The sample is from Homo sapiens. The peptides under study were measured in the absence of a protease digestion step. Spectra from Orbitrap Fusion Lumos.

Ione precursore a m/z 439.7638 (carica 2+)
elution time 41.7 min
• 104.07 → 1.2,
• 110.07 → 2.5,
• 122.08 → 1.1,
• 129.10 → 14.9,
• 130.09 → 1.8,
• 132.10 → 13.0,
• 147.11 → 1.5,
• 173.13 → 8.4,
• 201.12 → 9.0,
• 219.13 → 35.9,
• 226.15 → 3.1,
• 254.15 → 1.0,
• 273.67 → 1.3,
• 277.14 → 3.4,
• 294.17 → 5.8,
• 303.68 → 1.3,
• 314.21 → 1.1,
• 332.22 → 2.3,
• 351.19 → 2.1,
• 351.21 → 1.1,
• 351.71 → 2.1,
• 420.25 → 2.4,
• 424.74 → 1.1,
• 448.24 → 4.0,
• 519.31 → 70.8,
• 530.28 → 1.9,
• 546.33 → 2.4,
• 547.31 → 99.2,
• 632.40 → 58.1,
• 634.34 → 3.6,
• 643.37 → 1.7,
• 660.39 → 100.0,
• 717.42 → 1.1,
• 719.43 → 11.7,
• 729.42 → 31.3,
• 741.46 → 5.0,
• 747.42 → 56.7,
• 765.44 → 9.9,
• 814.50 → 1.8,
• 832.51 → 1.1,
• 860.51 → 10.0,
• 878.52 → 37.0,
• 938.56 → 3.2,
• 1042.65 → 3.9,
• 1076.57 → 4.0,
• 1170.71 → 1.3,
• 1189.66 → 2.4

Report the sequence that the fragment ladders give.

At charge 2+, a precursor m/z of 439.7638 gives a neutral mass of 877.513 Da.

y series, C-terminal end first, starting from the mass of water plus a proton (19.018):
y1 132.10: +113.08 = L/I
y2 219.13: +87.03 = S
y3 332.22: +113.09 = L/I
y(n) 741.46: +409.24 = residues not identified by this step
Remainder from the last y ion to MH+: 137.06 = H

The b-ion series, read from the N-terminus, with a start of 1.007 (one proton):
b2 294.17: +293.16 = perhaps H + R (order unknown)
b3 351.19: +57.02 = G
b4 448.24: +97.05 = P
b5 547.31: +99.07 = V
b6 660.39: +113.08 = L/I
b7 747.42: +87.03 = S
Step from the last b ion to MH+ less water: 113.09 = L/I

Between the cleavages of b 294.17 and y 741.46, by the precursor mass: 156.10 = R

The matched peptide is HRGPVLSL, calculated mass 877.513 Da. These steps cannot tell L from I.

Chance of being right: 99%
Labelled peaks:
110.07 imm(H)
132.10 y1
201.12 y2-H2O
219.13 y2
254.15 internal GPV
277.14 b2-NH3
294.17 b2
314.21 y3-H2O
332.22 y3
351.19 b3
420.25 a4
448.24 b4
519.31 a5
530.28 b5-NH3
547.31 b5
632.40 a6
643.37 b6-NH3
660.39 b6
719.43 a7
729.42 b7-H2O
741.46 y7
747.42 b7
878.52 precursor